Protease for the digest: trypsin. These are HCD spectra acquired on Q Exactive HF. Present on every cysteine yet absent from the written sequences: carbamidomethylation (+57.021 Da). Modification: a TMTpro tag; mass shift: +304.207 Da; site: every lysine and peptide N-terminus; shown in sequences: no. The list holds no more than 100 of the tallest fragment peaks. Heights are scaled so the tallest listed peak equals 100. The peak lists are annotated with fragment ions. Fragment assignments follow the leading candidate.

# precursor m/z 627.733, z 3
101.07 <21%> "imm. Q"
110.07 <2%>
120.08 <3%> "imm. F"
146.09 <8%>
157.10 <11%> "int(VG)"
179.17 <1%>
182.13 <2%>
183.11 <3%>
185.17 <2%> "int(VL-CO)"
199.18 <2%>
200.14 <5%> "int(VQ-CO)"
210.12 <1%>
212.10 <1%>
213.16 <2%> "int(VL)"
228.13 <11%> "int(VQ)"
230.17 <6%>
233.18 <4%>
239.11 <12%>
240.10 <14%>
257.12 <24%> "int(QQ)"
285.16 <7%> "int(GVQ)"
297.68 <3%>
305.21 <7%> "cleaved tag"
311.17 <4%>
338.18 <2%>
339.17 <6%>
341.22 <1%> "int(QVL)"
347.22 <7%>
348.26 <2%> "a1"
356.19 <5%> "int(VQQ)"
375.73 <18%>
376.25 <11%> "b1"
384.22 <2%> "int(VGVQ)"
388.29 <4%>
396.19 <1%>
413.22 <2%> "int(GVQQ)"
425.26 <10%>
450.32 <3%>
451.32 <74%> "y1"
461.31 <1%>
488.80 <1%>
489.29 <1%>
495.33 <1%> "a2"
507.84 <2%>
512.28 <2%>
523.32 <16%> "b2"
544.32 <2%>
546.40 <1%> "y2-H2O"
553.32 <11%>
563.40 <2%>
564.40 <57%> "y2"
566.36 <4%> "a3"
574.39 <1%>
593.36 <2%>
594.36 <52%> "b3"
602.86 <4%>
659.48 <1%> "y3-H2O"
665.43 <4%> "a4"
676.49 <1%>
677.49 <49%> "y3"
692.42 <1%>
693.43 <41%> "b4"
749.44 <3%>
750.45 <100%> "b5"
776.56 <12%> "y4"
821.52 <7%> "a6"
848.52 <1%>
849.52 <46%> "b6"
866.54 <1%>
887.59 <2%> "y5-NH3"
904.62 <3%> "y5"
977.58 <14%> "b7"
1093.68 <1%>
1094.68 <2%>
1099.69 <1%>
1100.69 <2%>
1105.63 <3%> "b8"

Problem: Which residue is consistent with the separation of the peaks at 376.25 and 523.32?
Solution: Here the gap is 147.07, a match for phenylalanine (F) with its residue mass of 147.07.

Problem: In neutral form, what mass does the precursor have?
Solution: The calculation (m/z − 1.00728) × 3 returns 1880.177 Da.

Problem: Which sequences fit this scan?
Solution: AFAVGVQQVLLK
Confidence: very strong, 99%

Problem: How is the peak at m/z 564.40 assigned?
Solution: m/z 564.40 is identified as y2, representing the last 2 residues (LK), charge 1+.